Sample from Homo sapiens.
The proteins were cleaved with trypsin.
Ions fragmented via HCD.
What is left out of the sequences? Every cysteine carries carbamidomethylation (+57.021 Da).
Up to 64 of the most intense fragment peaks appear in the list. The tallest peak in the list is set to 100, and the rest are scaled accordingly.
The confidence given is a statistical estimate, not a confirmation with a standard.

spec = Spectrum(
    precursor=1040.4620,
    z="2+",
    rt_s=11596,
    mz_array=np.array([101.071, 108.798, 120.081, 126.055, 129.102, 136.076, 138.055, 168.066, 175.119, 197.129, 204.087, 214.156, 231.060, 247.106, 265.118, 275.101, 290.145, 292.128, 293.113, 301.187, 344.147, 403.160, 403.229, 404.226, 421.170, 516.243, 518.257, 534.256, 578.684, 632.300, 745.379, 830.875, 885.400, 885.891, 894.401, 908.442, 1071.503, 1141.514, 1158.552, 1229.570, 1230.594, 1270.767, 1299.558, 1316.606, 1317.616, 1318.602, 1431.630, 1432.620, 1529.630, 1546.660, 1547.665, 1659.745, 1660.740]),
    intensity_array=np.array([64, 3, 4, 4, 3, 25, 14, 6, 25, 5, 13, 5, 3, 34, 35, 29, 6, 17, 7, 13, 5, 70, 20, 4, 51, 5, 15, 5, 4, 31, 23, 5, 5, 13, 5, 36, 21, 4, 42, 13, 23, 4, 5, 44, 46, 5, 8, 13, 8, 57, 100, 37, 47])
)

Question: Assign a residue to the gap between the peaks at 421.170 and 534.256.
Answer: A residue mass of 113.084, that of leucine or isoleucine (L/I), matches the observed gap of 113.086.

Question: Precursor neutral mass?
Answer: Result 2078.909 Da; calc: (m/z − 1.00728) × 2.

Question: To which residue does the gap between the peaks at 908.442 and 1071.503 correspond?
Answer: The match is tyrosine (Y): gap 163.061, residue mass 163.063.

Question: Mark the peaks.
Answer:
m/z 175.12: y1
m/z 290.15: y2
m/z 403.23: y3
m/z 518.26: y4
m/z 632.30: y5
m/z 745.38: y6
m/z 908.44: y7
m/z 1071.50: y8
m/z 1158.55: y9
m/z 1229.57: y10
m/z 1316.61: y11
m/z 1431.63: y12
m/z 1546.66: y13
m/z 1659.75: y14
m/z 894.40: y15²⁺
m/z 293.11: b2
m/z 421.17: b3
m/z 534.26: b4
m/z 1141.51: y9-NH3
m/z 1529.63: y13-NH3
m/z 885.40: y15-H2O²⁺
m/z 885.89: y15-NH3²⁺
m/z 275.10: b2-H2O
m/z 403.16: b3-H2O
m/z 516.24: b4-H2O
m/z 265.12: a2
m/z 231.06: int. N[Deamidated]D
m/z 292.13: int. YQ
m/z 344.15: int. LN[Deamidated]D
m/z 101.07: immonium Q
m/z 136.08: immonium Y
m/z 1317.62: y11+i
m/z 1547.67: y13+i
m/z 1660.74: y14+i

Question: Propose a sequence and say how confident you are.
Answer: EYQLN[Deamidated]DSASYYLNDLDR
How sure: 99%
Other possibilities: none

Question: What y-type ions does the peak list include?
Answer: y1, y2, y3, y4, y5, y6, y7, y8, y9, y10, y11, y12, y13, y14 and y15.

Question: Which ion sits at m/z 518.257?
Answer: Identity of m/z 518.257: y4 - the last 4 residues (DLDR), charge 1+.